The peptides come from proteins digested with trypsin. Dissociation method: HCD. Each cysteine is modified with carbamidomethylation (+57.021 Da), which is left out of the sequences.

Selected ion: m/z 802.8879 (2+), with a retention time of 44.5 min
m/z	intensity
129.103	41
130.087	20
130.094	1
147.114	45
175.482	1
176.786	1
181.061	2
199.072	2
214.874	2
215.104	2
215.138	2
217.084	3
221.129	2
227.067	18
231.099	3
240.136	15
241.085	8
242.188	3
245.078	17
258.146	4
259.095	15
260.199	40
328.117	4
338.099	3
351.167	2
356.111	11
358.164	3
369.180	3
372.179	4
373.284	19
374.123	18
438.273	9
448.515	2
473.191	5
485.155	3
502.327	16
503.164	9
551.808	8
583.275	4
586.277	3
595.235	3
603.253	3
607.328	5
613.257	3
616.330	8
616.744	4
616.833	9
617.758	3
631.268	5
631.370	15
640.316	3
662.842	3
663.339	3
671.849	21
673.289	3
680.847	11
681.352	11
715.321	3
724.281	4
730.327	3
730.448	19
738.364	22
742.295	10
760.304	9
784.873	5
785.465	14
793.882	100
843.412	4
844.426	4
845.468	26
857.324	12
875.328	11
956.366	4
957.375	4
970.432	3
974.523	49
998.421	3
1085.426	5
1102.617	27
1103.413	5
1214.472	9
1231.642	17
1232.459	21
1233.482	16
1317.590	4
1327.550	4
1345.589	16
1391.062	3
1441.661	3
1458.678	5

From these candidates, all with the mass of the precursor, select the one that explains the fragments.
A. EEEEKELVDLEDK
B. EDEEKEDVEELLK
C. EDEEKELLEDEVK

Final answer: B, EDEEKEDVEELLK.

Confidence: 99%
Annotation:
| m/z | ion |
|---|---|
| 129.103 | y1-H2O |
| 130.087 | y1-NH3 |
| 147.114 | y1 |
| 215.104 | internal-DV |
| 217.084 | a2 |
| 227.067 | b2-H2O |
| 231.099 | internal-EE-CO |
| 240.136 | internal-EK-H2O |
| 241.085 | internal-EE-H2O |
| 242.188 | y2-H2O |
| 245.078 | b2 |
| 258.146 | internal-EK |
| 259.095 | internal-EE |
| 260.199 | y2 |
| 356.111 | b3-H2O |
| 358.164 | internal-VEE |
| 372.179 | internal-EEL |
| 373.284 | y3 |
| 374.123 | b3 |
| 473.191 | internal-EDVE |
| 485.155 | b4-H2O |
| 502.327 | y4 |
| 503.164 | b4 |
| 551.808 | y9++ |
| 607.328 | y10-H2O++ |
| 613.257 | b5-H2O |
| 616.330 | y10++ |
| 616.744 | b10++ |
| 616.833 | y10++ isotope |
| 631.268 | b5 |
| 631.370 | y5 |
| 671.849 | y11-H2O++ |
| 673.289 | b11++ |
| 680.847 | y11++ |
| 681.352 | y11++ isotope |
| 730.448 | y6 |
| 738.364 | y12++ |
| 742.295 | b6-H2O |
| 760.304 | b6 |
| 793.882 | p-H2O++ |
| 845.468 | y7 |
| 857.324 | b7-H2O |
| 875.328 | b7 |
| 957.375 | b8-NH3 |
| 974.523 | y8 |
| 1085.426 | b9-H2O |
| 1102.617 | y9 |
| 1214.472 | b10-H2O |
| 1231.642 | y10 |
| 1327.550 | b11-H2O |
| 1345.589 | b11 |
| 1458.678 | y12-NH3 |